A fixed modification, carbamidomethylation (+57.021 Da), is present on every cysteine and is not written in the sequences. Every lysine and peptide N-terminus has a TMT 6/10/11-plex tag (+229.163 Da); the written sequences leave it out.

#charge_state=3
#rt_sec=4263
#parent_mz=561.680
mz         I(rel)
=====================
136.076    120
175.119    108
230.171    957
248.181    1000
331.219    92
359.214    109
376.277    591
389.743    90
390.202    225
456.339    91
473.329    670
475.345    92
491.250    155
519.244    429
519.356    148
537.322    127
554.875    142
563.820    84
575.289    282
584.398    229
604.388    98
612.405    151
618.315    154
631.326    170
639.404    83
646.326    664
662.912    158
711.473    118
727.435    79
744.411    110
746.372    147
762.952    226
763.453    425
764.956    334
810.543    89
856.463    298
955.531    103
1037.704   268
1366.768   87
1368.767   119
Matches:
1. ESEAPLVVRPK [99%]
PTMs: only the fixed ones
Monoisotopic mass: 1682.0133 Da
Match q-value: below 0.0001
Protein match: G-protein coupled receptor-associated sorting protein 2 (Gprasp2, Q8BUY8)
Organism: Mus musculus
Assignments:
230.171 intact tag
331.219 a1
359.214 b1
376.277 y1
473.329 y2
519.356 y7^2
554.875 y8^2
575.289 b3
612.405 y3-17
646.326 b4
662.912 y10^2
711.473 y4-17
810.543 y5-17
856.463 b6
955.531 b7
1037.704 y7

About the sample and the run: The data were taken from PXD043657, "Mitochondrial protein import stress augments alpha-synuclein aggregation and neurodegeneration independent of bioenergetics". The sample was sourced from Mus musculus. Experimental condition: material: spinal cord, Triton X-100 insoluble fraction; extract: 0.5% Triton X-100 insoluble fraction. The proteins underwent trypsin digestion. For these measurements the instrument was Orbitrap Fusion Lumos.